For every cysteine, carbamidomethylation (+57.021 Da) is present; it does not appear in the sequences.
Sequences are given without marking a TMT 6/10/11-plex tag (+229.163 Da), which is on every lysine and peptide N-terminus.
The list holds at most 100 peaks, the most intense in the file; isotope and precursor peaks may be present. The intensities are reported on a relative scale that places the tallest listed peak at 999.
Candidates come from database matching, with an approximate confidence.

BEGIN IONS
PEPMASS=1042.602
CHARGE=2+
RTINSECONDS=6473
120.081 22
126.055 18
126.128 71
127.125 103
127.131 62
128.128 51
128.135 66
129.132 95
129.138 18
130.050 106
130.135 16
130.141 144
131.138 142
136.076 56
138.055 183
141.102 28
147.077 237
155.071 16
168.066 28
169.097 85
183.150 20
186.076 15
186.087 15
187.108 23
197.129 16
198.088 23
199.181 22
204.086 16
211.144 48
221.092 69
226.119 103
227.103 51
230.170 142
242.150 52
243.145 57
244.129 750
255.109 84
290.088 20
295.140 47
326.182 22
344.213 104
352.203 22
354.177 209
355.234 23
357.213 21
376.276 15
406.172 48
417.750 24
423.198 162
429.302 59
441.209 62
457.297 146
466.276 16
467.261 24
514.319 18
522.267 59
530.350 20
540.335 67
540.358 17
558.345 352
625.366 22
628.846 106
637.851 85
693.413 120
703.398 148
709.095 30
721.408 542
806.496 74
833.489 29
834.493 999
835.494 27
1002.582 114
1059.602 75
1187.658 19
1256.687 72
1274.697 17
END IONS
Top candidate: NITYLPAGQSVLLQLPQ 99%
Mods: only the fixed ones
Explained intensity: 80%
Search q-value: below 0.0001
Protein: Prohibitin 1 (Phb1, P67778)
Residues: 256-272
Organism: Mus musculus
Measured neutral mass: 2083.189 Da
Residues whose order the peaks leave open: P6-A7, V11-Q14
Annotation: 126.128 (reporter ion); 127.125 (reporter ion); 127.131 (reporter ion); 128.128 (reporter ion); 128.135 (reporter ion); 129.132 (reporter ion); 129.138 (reporter ion); 130.135 (reporter ion); 130.141 (reporter ion); 131.138 (reporter ion); 136.076 (Y immonium); 141.102 (int PA-CO); 147.077 (y(1)); 169.097 (int PA); 183.150 (int LP-CO); 186.087 (int GQ); 187.108 (int SV); 211.144 (int LP); 226.119 (y(2)-H2O); 227.103 (y(2)-NH3); 230.170 (tag ion); 242.150 (int LQ); 244.129 (y(2)); 344.213 (b(1)); 354.177 (int PAGQ); 355.234 (int LLQ); 357.213 (y(3)); 429.302 (a(2)); 441.209 (int PAGQS); 457.297 (b(2)); 467.261 (y(4)-H2O); 530.350 (a(3)); 540.335 (b(3)-H2O); 558.345 (b(3)); 693.413 (a(4)); 703.398 (b(4)-H2O); 721.408 (b(4)); 806.496 (a(5)); 834.493 (b(5)); 835.494 (b(5) isotope); 1002.582 (b(7)); 1059.602 (b(8)); 1187.658 (b(9)); 1256.687 (b(10)-H2O); 1274.697 (b(10))

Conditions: In terms of species, the sample is from Mus musculus. Recorded for this sample: material: liver. Protease: trypsin. Mass spectrometer: Q Exactive HF.